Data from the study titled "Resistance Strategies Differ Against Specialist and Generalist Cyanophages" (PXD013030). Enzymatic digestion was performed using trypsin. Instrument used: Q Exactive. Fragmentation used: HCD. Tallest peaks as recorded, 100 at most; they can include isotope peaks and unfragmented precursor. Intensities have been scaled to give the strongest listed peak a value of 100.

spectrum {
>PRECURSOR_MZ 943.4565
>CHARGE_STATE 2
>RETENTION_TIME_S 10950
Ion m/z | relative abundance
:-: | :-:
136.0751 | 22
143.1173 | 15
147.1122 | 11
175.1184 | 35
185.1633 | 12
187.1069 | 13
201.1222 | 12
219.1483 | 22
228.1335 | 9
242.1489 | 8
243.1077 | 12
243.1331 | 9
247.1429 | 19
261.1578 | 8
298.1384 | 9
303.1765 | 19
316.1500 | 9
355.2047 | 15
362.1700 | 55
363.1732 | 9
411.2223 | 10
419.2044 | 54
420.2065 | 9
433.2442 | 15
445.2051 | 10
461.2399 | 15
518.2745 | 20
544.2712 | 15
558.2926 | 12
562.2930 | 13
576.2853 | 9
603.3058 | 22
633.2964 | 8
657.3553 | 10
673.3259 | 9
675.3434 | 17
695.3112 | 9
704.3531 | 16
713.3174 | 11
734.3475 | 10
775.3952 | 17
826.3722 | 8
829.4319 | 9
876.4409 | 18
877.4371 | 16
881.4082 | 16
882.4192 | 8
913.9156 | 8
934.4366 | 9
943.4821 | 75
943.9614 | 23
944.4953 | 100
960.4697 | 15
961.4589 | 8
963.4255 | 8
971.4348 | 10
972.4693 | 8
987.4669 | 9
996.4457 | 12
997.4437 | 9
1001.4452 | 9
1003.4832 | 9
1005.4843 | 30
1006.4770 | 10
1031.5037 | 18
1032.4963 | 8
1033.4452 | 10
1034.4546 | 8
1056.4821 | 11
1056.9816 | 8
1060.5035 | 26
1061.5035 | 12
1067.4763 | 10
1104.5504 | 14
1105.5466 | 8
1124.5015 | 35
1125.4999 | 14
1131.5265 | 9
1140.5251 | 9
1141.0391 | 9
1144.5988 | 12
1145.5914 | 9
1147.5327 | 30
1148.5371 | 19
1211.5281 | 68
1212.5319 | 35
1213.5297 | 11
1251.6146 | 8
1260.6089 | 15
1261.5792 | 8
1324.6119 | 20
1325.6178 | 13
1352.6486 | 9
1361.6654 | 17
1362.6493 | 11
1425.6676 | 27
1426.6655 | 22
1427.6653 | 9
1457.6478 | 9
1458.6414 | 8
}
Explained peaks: 175.1184 y1, 419.2044 y3, 518.2745 y4, 633.2964 y5, 734.3475 y6, 881.4082 y7, 996.4457 y8, 1067.4763 y9, 1124.5015 y10, 1211.5281 y11, 1324.6119 y12, 1425.6676 y13, 247.1429 b2, 362.1700 b3, 461.2399 b4, 562.2930 b5, 1005.4843 b10, 355.2047 y3-64, 1003.4832 y9-64, 1060.5035 y10-64, 1147.5327 y11-64, 1260.6089 y12-64, 1361.6654 y13-64, 544.2712 b5-18, 657.3553 b6-18, 987.4669 b10-18, 219.1483 a2, 433.2442 a4, 934.4366 parent-18^2, 298.1384 internal DVT-18, 316.1500 internal DVT, 363.1732 b3 iso1, 420.2065 y3 iso1, 882.4192 y7 iso1, 997.4437 y8 iso1, 1061.5035 y10-64 iso1, 1125.4999 y10 iso1, 1148.5371 y11-64 iso1, 1212.5319 y11 iso1, 1213.5297 y11 iso2, 1325.6178 y12 iso1, 1426.6655 y13 iso1, 1427.6653 y13 iso2
Match: FVDVTISGADFTDVPM(+15.99)R
Probability: 0.99
PTMs: oxidation on M16; Formula: C83H128N20O28S; Theoretical neutral mass: 1884.8928 Da; Precursor mass error: +3.0 ppm; Share of listed intensity explained: 51%; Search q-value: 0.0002; Measured neutral mass: 1884.898 Da